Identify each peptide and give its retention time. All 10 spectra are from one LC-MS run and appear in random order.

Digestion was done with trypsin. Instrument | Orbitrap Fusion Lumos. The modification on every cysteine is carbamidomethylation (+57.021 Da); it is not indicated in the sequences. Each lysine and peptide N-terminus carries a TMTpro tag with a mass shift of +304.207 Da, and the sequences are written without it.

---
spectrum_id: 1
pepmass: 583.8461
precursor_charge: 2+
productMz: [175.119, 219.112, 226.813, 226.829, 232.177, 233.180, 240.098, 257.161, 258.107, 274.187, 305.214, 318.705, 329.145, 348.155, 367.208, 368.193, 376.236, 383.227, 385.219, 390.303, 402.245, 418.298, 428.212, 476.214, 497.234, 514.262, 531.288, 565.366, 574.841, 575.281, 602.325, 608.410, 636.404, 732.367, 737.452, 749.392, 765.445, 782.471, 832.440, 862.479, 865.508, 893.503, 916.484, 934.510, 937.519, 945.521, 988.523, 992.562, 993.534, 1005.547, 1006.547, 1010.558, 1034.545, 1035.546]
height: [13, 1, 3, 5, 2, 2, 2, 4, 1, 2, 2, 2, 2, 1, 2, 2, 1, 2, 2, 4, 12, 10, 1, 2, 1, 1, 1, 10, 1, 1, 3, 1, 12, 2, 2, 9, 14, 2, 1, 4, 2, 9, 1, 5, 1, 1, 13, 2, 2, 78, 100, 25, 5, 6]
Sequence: LFAEQVR, very high, 99%
Peak labels: 175.119 (y1), 257.161 (y2-NH3), 274.187 (y2), 305.214 (tag ion), 329.145 (internal AEQ), 348.155 (internal FAE), 385.219 (y3-NH3), 390.303 (a1), 402.245 (y3), 418.298 (b1), 428.212 (internal AEQV), 476.214 (internal FAEQ), 514.262 (y4-NH3), 531.288 (y4), 565.366 (b2), 574.841 (precursor-H2O²⁺), 602.325 (y5), 608.410 (a3), 636.404 (b3), 732.367 (y6-NH3), 737.452 (a4), 749.392 (y6), 765.445 (b4), 865.508 (a5), 893.503 (b5)
RT: 61.0 min

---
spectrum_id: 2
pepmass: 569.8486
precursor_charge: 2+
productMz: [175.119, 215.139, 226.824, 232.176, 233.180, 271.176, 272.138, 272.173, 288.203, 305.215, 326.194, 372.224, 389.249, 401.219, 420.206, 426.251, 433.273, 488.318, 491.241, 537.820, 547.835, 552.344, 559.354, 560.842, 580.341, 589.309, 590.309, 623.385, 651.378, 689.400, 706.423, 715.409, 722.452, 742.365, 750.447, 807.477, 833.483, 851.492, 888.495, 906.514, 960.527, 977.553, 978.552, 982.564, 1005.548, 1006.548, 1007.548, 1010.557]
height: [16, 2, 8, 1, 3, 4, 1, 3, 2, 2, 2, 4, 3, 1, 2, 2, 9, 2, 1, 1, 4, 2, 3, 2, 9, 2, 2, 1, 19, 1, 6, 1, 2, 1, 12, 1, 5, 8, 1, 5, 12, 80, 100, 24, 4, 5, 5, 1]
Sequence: QFAVTLR, very high, 99%
Peak labels: 175.119 (y1), 271.176 (y2-NH3), 288.203 (y2), 305.215 (tag ion), 372.224 (y3-NH3), 389.249 (y3), 433.273 (b1), 488.318 (y4), 552.344 (a2), 559.354 (y5), 560.842 (precursor-H2O²⁺), 580.341 (b2), 623.385 (a3), 651.378 (b3), 689.400 (y6-NH3), 706.423 (y6), 722.452 (a4), 750.447 (b4), 833.483 (b5-H2O), 851.492 (b5)
RT: 60.9 min

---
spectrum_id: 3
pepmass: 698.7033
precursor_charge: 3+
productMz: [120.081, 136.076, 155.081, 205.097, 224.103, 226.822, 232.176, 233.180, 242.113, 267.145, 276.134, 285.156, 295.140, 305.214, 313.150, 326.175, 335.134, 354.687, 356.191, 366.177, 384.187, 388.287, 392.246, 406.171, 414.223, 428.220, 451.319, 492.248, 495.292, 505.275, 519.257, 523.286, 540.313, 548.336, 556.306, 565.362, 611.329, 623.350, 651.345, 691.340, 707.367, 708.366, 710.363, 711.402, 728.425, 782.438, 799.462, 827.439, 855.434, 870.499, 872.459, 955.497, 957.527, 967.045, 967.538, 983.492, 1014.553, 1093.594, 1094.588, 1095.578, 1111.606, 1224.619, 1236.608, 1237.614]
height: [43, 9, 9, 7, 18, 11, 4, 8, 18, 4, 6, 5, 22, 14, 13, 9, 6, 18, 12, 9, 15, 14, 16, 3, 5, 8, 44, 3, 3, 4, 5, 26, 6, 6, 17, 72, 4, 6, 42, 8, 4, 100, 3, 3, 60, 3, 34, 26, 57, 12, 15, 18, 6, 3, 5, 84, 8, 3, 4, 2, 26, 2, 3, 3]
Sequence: SMQGFQPGSAAYNK, very high, 99%
Peak labels: 120.081 (immonium F), 136.076 (immonium Y), 155.081 (internal PG), 205.097 (internal GF), 224.103 (internal PGS-H2O), 242.113 (internal PGS), 276.134 (internal FQ), 305.214 (tag ion), 313.150 (internal PGSA), 384.187 (internal PGSAA), 392.246 (b1), 451.319 (y1), 495.292 (a2), 505.275 (b2-H2O), 523.286 (b2), 548.336 (y2-NH3), 556.306 (y8²⁺), 565.362 (y2), 611.329 (y9-H2O²⁺), 623.350 (a3), 651.345 (b3), 691.340 (b4-NH3), 708.366 (b4), 711.402 (y3-NH3), 728.425 (y3), 782.438 (y4-NH3), 799.462 (y4), 827.439 (a5), 855.434 (b5), 870.499 (y5), 955.497 (a6), 957.527 (y6), 983.492 (b6), 1014.553 (y7), 1093.594 (y8-H2O), 1094.588 (y8-NH3), 1111.606 (y8)
RT: 58.3 min

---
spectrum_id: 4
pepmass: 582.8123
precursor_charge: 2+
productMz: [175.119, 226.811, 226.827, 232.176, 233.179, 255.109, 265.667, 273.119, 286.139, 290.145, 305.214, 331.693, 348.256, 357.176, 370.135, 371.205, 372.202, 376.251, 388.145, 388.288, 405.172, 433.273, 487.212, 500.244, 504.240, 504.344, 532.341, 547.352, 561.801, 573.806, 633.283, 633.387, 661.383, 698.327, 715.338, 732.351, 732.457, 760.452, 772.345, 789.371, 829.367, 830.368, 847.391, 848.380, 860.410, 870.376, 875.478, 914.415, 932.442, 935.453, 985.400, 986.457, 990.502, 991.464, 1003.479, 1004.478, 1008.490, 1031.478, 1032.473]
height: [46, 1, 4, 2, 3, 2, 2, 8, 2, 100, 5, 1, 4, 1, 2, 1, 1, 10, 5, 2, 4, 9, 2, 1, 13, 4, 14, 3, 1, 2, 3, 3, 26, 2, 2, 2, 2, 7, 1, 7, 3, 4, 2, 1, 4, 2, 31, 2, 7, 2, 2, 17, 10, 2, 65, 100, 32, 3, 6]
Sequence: AGVEVDDR, very high, 99%
Peak labels: 175.119 (y1), 273.119 (y2-NH3), 286.139 (internal GVE), 290.145 (y2), 305.214 (tag ion), 348.256 (a1), 376.251 (b1), 388.145 (y3-NH3), 405.172 (y3), 433.273 (b2), 487.212 (y4-NH3), 504.240 (y4), 504.344 (a3), 532.341 (b3), 573.806 (precursor-H2O²⁺), 633.283 (y5), 633.387 (a4), 661.383 (b4), 732.351 (y6), 732.457 (a5), 760.452 (b5), 772.345 (y7-NH3), 789.371 (y7), 875.478 (b6), 990.502 (b7)
RT: 35.6 min

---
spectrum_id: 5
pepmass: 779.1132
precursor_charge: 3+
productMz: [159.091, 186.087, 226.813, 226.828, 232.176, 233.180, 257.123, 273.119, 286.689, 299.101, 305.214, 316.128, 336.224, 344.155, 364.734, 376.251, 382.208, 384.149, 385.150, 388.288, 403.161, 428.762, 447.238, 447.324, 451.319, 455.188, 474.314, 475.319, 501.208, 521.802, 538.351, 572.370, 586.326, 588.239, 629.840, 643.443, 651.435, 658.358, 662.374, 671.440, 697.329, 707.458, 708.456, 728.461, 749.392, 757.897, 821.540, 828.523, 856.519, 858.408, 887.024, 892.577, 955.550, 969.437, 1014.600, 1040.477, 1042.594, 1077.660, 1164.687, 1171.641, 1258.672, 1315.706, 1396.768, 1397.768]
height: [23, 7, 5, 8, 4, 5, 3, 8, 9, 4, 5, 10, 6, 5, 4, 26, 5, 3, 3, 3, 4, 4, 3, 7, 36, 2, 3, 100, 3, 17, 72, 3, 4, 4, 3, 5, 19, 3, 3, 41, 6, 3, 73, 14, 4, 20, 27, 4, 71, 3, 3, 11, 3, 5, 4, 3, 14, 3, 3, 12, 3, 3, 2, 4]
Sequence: AVPVGQWESGQALGLSK, very high, 99%
Peak labels: 159.091 (immonium W), 186.087 (internal GQ), 257.123 (internal GQA), 273.119 (internal SGQ), 305.214 (tag ion), 316.128 (internal WE), 344.155 (internal SGQA), 376.251 (b1), 382.208 (internal PVGQ), 385.150 (internal WES-H2O), 403.161 (internal WES), 447.324 (a2), 451.319 (y1), 475.319 (b2), 501.208 (internal GQWE), 538.351 (y2), 572.370 (b3), 643.443 (a4), 651.435 (y3), 671.440 (b4), 697.329 (internal PVGQWE), 708.456 (y4), 728.461 (b5), 821.540 (y5), 828.523 (a6), 856.519 (b6), 892.577 (y6), 1014.600 (a7), 1042.594 (b7), 1077.660 (y8), 1164.687 (y9), 1171.641 (b8), 1258.672 (b9), 1315.706 (b10)
RT: 77.4 min

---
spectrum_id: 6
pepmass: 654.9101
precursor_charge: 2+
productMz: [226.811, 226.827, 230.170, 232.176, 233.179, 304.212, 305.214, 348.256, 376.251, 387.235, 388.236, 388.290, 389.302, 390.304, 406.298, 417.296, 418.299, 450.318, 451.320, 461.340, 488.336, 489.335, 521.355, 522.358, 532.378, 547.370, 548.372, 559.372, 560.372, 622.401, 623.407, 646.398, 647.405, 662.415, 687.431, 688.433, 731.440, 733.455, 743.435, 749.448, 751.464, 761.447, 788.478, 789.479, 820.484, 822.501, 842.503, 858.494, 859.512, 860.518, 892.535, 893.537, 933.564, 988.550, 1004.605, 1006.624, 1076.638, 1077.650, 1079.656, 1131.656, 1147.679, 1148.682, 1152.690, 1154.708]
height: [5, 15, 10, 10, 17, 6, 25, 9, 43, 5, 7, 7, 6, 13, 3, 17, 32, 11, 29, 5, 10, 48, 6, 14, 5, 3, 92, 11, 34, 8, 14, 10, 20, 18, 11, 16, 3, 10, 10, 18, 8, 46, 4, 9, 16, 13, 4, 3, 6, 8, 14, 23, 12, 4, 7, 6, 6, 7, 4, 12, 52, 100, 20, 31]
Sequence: ALASNPK, very high, 99%
Peak labels: 305.214 (tag ion), 348.256 (a1), 376.251 (b1), 451.320 (y1), 461.340 (a2), 489.335 (b2), 532.378 (a3), 548.372 (y2), 560.372 (b3), 646.398 (precursor-NH3²⁺), 647.405 (b4), 662.415 (y3), 731.440 (y4-H2O), 733.455 (a5), 743.435 (b5-H2O), 749.448 (y4), 761.447 (b5), 820.484 (y5), 858.494 (b6), 933.564 (y6)
RT: 44.4 min

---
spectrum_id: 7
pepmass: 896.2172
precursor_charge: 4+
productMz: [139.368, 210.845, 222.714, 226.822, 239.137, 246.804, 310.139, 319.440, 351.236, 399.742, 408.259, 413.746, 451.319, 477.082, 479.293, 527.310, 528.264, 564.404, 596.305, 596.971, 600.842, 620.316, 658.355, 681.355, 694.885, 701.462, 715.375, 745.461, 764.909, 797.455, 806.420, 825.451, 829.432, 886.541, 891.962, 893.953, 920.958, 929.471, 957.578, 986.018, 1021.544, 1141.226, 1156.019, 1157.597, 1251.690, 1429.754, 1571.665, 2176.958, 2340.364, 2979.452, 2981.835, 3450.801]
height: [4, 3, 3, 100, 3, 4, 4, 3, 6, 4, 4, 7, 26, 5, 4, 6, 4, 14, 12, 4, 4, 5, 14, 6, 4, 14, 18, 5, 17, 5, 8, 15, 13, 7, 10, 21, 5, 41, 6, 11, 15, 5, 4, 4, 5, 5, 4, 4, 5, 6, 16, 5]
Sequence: HRLDVQFDNVEEAIAMSAMYAANHLK, very high, 99%
Peak labels: 351.236 (y3²⁺), 399.742 (y4-NH3²⁺), 408.259 (y4²⁺), 413.746 (b4²⁺), 451.319 (y1), 479.293 (y6²⁺), 527.310 (b6²⁺), 564.404 (y2), 596.305 (b12³⁺), 600.842 (b7²⁺), 658.355 (b8²⁺), 681.355 (b15³⁺), 701.462 (y3), 715.375 (b9²⁺), 764.909 (b10²⁺), 806.420 (y12²⁺), 829.432 (b11²⁺), 886.541 (y5), 891.962 (precursor-NH3⁴⁺), 893.953 (b12²⁺), 920.958 (b13-NH3²⁺), 929.471 (b13²⁺), 957.578 (y6), 986.018 (b14²⁺), 1021.544 (b15²⁺), 1251.690 (y8), 1429.754 (b9)
RT: 91.5 min

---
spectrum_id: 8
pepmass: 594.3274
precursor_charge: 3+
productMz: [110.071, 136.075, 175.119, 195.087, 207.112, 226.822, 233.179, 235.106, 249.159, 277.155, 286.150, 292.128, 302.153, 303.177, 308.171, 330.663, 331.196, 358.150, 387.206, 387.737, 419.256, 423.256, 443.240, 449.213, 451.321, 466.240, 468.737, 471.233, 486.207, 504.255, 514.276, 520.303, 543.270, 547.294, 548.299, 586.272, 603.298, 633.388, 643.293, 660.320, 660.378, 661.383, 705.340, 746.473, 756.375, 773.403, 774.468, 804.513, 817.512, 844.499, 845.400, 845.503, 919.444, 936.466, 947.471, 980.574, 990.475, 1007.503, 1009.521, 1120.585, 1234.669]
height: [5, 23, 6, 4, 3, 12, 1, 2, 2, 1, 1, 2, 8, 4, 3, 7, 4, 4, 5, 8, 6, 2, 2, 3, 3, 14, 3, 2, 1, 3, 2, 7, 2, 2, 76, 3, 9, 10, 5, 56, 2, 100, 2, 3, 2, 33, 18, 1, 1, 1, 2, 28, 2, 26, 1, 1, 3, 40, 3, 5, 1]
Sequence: GGELIAYLGHYQR, very high, 99%
Peak labels: 110.071 (immonium H), 136.075 (immonium Y), 175.119 (y1), 195.087 (internal GH), 207.112 (internal AY-CO), 235.106 (internal AY), 249.159 (internal YL-CO), 277.155 (internal YL), 286.150 (y2-NH3), 292.128 (internal YQ), 302.153 (y4²⁺), 303.177 (y2), 308.171 (internal LGH), 330.663 (y5²⁺), 358.150 (internal GHY), 387.206 (y6²⁺), 419.256 (b2), 449.213 (y3-NH3), 466.240 (y3), 468.737 (y7²⁺), 471.233 (internal YLGH), 486.207 (internal GHYQ), 504.255 (y8²⁺), 520.303 (a3), 548.299 (b3), 586.272 (y4-NH3), 603.298 (y4), 633.388 (a4), 643.293 (y5-NH3), 660.320 (y5), 661.383 (b4), 746.473 (a5), 756.375 (y6-NH3), 773.403 (y6), 774.468 (b5), 817.512 (a6), 845.503 (b6), 919.444 (y7-NH3), 936.466 (y7), 990.475 (y8-NH3), 1007.503 (y8), 1120.585 (y9)
RT: 72.5 min

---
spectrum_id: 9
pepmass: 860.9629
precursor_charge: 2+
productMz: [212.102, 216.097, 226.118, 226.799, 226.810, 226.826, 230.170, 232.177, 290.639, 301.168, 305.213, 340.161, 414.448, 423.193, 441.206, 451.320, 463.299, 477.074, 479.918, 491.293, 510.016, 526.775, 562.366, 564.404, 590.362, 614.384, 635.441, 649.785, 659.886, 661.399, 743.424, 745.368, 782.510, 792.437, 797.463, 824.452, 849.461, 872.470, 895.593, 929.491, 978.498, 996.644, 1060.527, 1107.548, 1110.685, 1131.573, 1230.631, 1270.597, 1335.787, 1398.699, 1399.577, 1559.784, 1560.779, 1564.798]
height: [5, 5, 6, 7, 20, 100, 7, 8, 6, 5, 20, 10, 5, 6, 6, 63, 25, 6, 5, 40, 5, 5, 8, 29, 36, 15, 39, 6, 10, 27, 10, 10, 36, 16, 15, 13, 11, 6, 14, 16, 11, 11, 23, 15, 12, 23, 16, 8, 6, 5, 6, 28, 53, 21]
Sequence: WVAMGEEYK, very high, 99%
Peak labels: 305.213 (tag ion), 451.320 (y1), 463.299 (a1), 491.293 (b1), 562.366 (a2), 590.362 (b2), 614.384 (y2), 661.399 (b3), 743.424 (y3), 792.437 (b4), 849.461 (b5), 872.470 (y4), 929.491 (y5), 978.498 (b6), 1060.527 (y6), 1107.548 (b7), 1131.573 (y7), 1230.631 (y8), 1270.597 (b8)
RT: 71.9 min

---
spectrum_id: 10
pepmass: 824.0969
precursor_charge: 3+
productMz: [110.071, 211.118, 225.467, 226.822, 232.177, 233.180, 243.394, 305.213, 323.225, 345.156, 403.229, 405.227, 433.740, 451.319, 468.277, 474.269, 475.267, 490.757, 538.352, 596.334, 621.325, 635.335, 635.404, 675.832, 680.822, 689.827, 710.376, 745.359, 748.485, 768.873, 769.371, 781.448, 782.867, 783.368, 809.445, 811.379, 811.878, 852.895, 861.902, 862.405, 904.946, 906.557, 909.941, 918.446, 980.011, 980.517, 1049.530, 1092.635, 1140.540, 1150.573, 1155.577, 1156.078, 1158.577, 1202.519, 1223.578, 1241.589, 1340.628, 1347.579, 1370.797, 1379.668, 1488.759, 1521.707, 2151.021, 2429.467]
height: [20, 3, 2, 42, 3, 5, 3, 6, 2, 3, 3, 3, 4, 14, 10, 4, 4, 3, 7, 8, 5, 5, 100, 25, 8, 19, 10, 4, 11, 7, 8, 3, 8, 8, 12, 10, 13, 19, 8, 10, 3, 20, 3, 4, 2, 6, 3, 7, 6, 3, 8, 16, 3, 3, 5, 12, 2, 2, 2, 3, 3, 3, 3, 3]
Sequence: YQNVGGGCTHWGTIPSK, very high, 99%
Peak labels: 110.071 (immonium H), 305.213 (tag ion), 345.156 (internal WGT), 451.319 (y1), 468.277 (b1), 538.352 (y2), 596.334 (b2), 635.404 (y3), 680.822 (b10-H2O²⁺), 689.827 (b10²⁺), 710.376 (b3), 748.485 (y4), 781.448 (a4), 782.867 (b11²⁺), 783.368 (b11²⁺ iso1), 809.445 (b4), 811.379 (b12²⁺), 811.878 (b12²⁺ iso1), 852.895 (b13-H2O²⁺), 861.902 (b13²⁺), 862.405 (b13²⁺ iso1), 906.557 (y6), 918.446 (b14²⁺), 980.517 (b7), 1092.635 (y7), 1140.540 (b8), 1223.578 (b9-H2O), 1241.589 (b9)
RT: 59.6 min